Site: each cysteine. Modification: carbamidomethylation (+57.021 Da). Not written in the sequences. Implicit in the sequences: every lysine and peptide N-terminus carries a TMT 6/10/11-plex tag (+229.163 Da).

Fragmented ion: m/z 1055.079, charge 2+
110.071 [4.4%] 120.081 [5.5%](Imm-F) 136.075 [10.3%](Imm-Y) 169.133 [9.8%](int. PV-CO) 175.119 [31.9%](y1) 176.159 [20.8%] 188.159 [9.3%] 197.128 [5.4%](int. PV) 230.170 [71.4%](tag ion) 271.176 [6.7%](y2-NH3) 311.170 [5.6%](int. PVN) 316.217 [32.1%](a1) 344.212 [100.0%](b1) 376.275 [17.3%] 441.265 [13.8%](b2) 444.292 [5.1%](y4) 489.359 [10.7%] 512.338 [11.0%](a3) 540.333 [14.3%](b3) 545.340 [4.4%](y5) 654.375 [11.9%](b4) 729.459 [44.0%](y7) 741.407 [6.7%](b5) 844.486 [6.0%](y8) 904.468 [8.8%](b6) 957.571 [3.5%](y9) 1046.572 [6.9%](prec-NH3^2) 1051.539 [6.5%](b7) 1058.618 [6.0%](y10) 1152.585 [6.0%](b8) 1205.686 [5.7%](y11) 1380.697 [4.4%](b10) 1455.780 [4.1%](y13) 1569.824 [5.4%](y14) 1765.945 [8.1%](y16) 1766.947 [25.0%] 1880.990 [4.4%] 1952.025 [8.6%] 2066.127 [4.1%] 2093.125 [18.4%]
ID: NPVNSYFTIDAITGVIR, 0.99
Elemental formula: C93[13C]4H154N23[15N]O28
Explained intensity: 79%
Bond coverage: 13 of 16
Observed mass: 2108.143 Da
Order taken from the database: A11-I12, G14-I16

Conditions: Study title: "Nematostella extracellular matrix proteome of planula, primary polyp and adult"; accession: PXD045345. The biological material was derived from Nematostella vectensis. Recorded for this sample: material: decellularized mesoglea (extracellular matrix). Cleavage enzyme: trypsin. The mass spectrometer used for acquisition was Q Exactive.